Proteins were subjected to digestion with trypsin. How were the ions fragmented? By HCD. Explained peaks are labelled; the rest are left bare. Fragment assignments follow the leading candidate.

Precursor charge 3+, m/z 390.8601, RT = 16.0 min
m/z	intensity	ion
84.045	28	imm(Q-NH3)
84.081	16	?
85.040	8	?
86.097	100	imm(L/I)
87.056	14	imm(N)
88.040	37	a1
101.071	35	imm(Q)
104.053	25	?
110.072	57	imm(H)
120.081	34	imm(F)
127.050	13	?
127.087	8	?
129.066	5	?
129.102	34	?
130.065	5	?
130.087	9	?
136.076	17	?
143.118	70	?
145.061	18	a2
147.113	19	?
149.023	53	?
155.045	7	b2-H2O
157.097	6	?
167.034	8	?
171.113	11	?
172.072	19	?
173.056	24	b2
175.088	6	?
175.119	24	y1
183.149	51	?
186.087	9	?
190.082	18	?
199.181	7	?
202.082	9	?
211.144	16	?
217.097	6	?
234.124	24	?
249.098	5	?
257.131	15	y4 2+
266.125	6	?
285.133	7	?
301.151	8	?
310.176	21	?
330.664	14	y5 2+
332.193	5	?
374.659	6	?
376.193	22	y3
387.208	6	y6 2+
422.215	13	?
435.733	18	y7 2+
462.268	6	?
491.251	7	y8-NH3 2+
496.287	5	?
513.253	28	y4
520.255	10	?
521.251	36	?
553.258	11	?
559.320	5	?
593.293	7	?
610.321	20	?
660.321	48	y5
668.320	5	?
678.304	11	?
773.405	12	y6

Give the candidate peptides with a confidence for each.
DGQPIFHSNR - 0.99

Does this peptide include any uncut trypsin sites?
None present.

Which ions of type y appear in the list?
y1, y3, y4, y5, y6 and y7.